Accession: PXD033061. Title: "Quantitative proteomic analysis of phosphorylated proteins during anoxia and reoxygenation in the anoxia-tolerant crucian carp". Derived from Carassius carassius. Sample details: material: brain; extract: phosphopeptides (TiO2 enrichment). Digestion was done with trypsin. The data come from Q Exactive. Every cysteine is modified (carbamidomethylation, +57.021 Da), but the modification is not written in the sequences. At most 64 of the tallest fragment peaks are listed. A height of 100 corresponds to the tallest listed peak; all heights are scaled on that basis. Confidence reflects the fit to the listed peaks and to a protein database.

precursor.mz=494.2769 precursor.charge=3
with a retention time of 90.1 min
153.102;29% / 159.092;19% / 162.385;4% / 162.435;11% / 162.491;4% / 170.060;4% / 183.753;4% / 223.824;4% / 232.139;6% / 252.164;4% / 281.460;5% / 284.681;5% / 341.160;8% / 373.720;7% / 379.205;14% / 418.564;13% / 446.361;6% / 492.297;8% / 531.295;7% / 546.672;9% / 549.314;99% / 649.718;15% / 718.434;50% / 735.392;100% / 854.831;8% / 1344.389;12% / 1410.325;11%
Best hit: HKVGPNLWGLFGR
Assignment confidence: very likely
Modifications: none
Calculated mass: 1479.8099 Da
Precursor error: -0.7 ppm
Bond coverage: 5 of 12
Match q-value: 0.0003
Residues whose order the peaks leave open: H1-L7, G12-R13
Assigned peaks: 232.139 is y2+, 379.205 is y3+, 492.297 is y4+, 549.314 is y5+, 735.392 is y6+, 373.720 is b7++, 159.092 is imm. W